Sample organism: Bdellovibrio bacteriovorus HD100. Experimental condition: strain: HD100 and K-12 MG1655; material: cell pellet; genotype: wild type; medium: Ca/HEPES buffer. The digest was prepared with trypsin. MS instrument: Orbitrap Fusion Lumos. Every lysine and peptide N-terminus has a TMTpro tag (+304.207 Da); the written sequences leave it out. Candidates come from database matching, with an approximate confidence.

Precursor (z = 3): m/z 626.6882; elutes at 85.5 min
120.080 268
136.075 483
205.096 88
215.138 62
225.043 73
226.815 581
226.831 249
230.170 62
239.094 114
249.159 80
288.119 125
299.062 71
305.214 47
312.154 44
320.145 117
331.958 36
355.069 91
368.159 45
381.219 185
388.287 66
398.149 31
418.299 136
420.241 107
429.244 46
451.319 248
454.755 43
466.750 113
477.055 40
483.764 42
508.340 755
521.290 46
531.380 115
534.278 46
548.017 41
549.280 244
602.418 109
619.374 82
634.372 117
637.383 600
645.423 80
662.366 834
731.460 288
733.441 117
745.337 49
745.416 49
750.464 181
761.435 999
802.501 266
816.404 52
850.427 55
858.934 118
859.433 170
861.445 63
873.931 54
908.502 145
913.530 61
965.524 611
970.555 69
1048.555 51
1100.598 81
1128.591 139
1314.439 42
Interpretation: DELVFGYLEGK - 0.99
Modified residues: only the fixed ones | Chemical formula: C75[13C]14H138N14[15N]4O25 | Calculated mass: 1877.0432 Da | Precursor error: -0.2 ppm | Matched intensity: 61% | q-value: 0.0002 | Organism: Bdellovibrio bacteriovorus | Precursor neutral mass: 1877.043 Da
Peak identities: 120.080 Imm-F; 136.075 Imm-Y; 205.096 internal-FG; 305.214 intact tag; 368.159 internal-FGY; 420.241 b1; 451.319 y1; 508.340 y2; 521.290 a2; 549.280 b2; 619.374 y3-H2O; 634.372 a3; 637.383 y3; 662.366 b3; 733.441 y4-NH3; 750.464 y4; 761.435 b4; 908.502 b5; 913.530 y5; 965.524 b6; 970.555 y6; 1100.598 y7-NH3; 1128.591 b7